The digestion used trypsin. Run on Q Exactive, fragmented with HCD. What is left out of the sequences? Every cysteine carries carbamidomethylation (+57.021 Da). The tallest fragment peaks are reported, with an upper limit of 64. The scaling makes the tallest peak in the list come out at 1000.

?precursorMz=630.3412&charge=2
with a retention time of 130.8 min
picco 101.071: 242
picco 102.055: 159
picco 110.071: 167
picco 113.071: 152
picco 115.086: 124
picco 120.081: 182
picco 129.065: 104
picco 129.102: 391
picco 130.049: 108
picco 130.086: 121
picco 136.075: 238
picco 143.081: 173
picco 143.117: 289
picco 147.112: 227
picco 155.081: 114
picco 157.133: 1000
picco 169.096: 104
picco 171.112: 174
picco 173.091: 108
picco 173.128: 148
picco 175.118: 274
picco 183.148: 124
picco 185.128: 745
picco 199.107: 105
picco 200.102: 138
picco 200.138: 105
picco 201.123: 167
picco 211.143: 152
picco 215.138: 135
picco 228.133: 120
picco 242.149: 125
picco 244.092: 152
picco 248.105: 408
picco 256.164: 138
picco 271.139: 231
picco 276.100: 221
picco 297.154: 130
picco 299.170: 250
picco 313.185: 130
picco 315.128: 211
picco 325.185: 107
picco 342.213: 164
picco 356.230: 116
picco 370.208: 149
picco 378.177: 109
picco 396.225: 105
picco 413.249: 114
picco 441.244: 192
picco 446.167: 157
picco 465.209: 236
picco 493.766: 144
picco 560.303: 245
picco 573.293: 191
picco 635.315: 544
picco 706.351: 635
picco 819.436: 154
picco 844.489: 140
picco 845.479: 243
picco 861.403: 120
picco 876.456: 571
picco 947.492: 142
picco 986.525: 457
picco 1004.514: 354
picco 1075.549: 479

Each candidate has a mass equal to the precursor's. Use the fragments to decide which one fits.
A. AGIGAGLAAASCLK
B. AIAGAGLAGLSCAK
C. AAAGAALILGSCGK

The answer is B. For the b and y ions, the match counts are 5 for A, 14 for B and 3 for C.

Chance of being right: 99%
Marked peaks: 101.071 internal AG-CO; 129.065 internal AG; 129.102 y1-H2O; 130.086 y1-NH3; 143.117 internal GL-CO; 147.112 y1; 157.133 a2; 171.112 internal GL; 185.128 b2; 200.102 internal AGA; 200.138 y2-H2O; 201.123 y2-NH3; 242.149 internal IAG; 256.164 b3; 299.170 internal GAGL; 313.185 b4; 378.177 y3; 413.249 a6; 441.244 b6; 465.209 y4; 635.315 y6; 706.351 y7; 819.436 y8; 876.456 y9; 947.492 y10; 1004.514 y11; 1075.549 y12